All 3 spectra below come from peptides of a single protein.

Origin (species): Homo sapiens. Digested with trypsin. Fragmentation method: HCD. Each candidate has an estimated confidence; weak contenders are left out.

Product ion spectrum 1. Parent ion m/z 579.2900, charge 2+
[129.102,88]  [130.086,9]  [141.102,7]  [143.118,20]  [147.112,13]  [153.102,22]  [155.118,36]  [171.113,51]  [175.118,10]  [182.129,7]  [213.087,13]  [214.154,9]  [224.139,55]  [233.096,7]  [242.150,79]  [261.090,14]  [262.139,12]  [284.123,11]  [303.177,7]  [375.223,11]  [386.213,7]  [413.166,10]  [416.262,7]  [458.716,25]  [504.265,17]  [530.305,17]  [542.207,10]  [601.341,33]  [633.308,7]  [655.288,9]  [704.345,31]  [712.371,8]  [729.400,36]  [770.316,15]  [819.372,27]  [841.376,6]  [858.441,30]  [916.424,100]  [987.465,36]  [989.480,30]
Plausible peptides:
1) [+42.0106]-KAPDAEELDK (0.99)
Peak labels:
[129.102,88][y1-H2O]  [130.086,9][y1-NH3]  [141.102,7][none]  [143.118,20][a1]  [147.112,13][y1]  [153.102,22][none]  [155.118,36][none]  [171.113,51][b1]  [175.118,10][none]  [182.129,7][none]  [213.087,13][internal-PD]  [214.154,9][a2]  [224.139,55][b2-H2O]  [233.096,7][none]  [242.150,79][b2]  [261.090,14][none]  [262.139,12][y2]  [284.123,11][internal-APD]  [303.177,7][none]  [375.223,11][y3]  [386.213,7][none]  [413.166,10][internal-PDAE]  [416.262,7][none]  [458.716,25][y8 2+]  [504.265,17][y4]  [530.305,17][none]  [542.207,10][internal-PDAEE]  [601.341,33][none]  [633.308,7][y5]  [655.288,9][internal-PDAEEL]  [704.345,31][y6]  [712.371,8][none]  [729.400,36][none]  [770.316,15][none]  [819.372,27][y7]  [841.376,6][none]  [858.441,30][none]  [916.424,100][y8]  [987.465,36][y9]  [989.480,30][none]

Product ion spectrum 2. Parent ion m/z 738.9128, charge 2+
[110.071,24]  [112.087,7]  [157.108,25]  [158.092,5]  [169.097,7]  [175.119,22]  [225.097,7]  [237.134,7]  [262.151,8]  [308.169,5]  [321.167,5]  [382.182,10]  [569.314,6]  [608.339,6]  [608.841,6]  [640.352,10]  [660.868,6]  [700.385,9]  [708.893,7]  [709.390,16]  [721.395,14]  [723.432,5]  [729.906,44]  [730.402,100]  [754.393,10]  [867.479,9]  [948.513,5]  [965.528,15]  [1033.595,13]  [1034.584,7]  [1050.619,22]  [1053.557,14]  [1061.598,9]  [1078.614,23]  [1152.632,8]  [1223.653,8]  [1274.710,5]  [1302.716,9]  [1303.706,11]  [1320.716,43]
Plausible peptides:
1) RPAVWLNAGIHSR (0.99)
Peak labels:
[110.071,24][immonium H]  [112.087,7][immonium R-NH3]  [157.108,25][y1-H2O]  [158.092,5][y1-NH3]  [169.097,7][internal-PA]  [175.119,22][y1]  [225.097,7][internal-HS]  [237.134,7][b2-NH3]  [262.151,8][y2]  [308.169,5][b3-NH3]  [321.167,5][none]  [382.182,10][y3-NH3]  [569.314,6][y5]  [608.339,6][b11 2+]  [608.841,6][b11 2+ isotope]  [640.352,10][y6]  [660.868,6][y12 2+]  [700.385,9][none]  [708.893,7][none]  [709.390,16][none]  [721.395,14][none]  [723.432,5][b6]  [729.906,44][p-H2O 2+]  [730.402,100][p-NH3 2+]  [754.393,10][y7]  [867.479,9][y8]  [948.513,5][b9-NH3]  [965.528,15][b9]  [1033.595,13][none]  [1034.584,7][none]  [1050.619,22][a10]  [1053.557,14][y9]  [1061.598,9][b10-NH3]  [1078.614,23][b10]  [1152.632,8][y10]  [1223.653,8][y11]  [1274.710,5][a12]  [1302.716,9][b12]  [1303.706,11][none]  [1320.716,43][y12]

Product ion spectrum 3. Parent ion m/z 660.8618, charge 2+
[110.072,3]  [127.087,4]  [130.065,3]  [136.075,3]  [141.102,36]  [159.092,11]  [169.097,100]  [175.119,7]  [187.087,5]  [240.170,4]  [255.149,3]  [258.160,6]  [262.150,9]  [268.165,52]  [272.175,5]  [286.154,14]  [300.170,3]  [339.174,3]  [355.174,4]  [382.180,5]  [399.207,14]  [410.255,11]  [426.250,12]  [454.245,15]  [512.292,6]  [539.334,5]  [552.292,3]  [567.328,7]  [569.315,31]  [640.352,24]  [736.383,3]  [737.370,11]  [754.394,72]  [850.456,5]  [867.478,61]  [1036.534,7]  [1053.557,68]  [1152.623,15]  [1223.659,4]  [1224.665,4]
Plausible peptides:
1) PAVWLNAGIHSR (0.99)
Peak labels:
[110.072,3][immonium H]  [127.087,4][none]  [130.065,3][none]  [136.075,3][none]  [141.102,36][a2]  [159.092,11][immonium W]  [169.097,100][b2]  [175.119,7][y1]  [187.087,5][none]  [240.170,4][a3]  [255.149,3][none]  [258.160,6][internal-VW-CO]  [262.150,9][y2]  [268.165,52][b3]  [272.175,5][internal-WL-CO]  [286.154,14][internal-VW]  [300.170,3][internal-WL]  [339.174,3][none]  [355.174,4][none]  [382.180,5][y3-NH3]  [399.207,14][y3]  [410.255,11][none]  [426.250,12][a4]  [454.245,15][b4]  [512.292,6][y4]  [539.334,5][a5]  [552.292,3][y5-NH3]  [567.328,7][b5]  [569.315,31][y5]  [640.352,24][y6]  [736.383,3][y7-H2O]  [737.370,11][y7-NH3]  [754.394,72][y7]  [850.456,5][y8-NH3]  [867.478,61][y8]  [1036.534,7][y9-NH3]  [1053.557,68][y9]  [1152.623,15][y10]  [1223.659,4][y11]  [1224.665,4][y11 isotope]

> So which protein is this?
Carboxypeptidase A4 (CPA4, Q9UI42).

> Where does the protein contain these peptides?
RPAVWLNAGIHSR (171-183), PAVWLNAGIHSR (172-183), KAPDAEELDK (324-333).

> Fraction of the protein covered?
covered=23; length=421 residues; coverage=5%